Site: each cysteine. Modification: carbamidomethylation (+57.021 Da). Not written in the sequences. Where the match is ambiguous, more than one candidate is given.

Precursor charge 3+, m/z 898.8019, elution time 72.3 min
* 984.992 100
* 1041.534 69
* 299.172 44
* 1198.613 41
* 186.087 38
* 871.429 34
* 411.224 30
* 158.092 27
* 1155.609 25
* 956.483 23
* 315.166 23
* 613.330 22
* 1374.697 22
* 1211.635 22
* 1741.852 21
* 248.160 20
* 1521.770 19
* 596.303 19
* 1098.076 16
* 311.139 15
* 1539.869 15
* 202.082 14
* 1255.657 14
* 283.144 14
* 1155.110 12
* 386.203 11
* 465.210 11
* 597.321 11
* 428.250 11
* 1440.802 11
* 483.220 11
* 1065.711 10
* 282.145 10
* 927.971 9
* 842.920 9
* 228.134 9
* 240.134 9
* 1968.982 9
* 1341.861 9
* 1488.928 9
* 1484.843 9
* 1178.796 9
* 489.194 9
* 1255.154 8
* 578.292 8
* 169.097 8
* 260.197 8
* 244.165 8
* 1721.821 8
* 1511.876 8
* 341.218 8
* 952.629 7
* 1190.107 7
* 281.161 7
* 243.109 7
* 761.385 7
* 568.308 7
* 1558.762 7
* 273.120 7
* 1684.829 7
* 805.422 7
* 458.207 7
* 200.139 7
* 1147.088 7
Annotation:
y2 +TK	248.160
y3 +Y	411.224
y5 +SV	597.321
y11	1211.635
y12 +Y	1374.697
y13 +F	1521.770
y13(2+)	761.385
y14 +Y	1684.829
y14(2+)	842.920
y15 +G	1741.852
y15(2+)	871.429
y16(2+) +I	927.971
y17(2+) +G	956.483
y18 +G	1968.982
y18(2+)	984.992
y19(2+) +L	1041.534
y20(2+) +L	1098.076
y22(2+) +SN	1198.613
y23(2+) +L	1255.154
b2 +NA	186.087
b3 +L	299.172
b4 +S	386.203
b6 +NL	613.330
y22-NH3(2+)	1190.107
b3-H2O	281.161
b3-NH3	282.145
b5-NH3	483.220
b6-NH3	596.303
b12-H2O	1155.609
a2	158.092
NL-CO internal	200.139
SN internal	202.082
NL internal	228.134
YF-CO internal	283.144
YF internal	311.139
LSN internal	315.166
NLL internal	341.218
LSNL internal	428.250
y23(2+)+i	1255.657
Proposed peptide: NALSNLLGGIGYFYGSSRVQSVYTK
Confidence in the match: 0.99
Other candidates: none found
Chemical formula: C122H188N32O37 | Calculated mass: 2693.3813 Da | Bond coverage: 16 of 24 | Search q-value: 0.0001 | Residues whose order the peaks leave open: N1-A2, G15-Q20, S21-V22, T24-K25

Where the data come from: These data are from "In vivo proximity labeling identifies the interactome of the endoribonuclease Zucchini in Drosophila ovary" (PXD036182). The sample is from Drosophila melanogaster. Sample conditions: material: ovary; genotype: transgenic Zucchini-TurboID; treatment: bait: Zucchini-TurboID; extract: streptavidin-enriched biotinylated peptides. Cleavage enzyme: trypsin. Acquisition: HCD on Orbitrap Eclipse.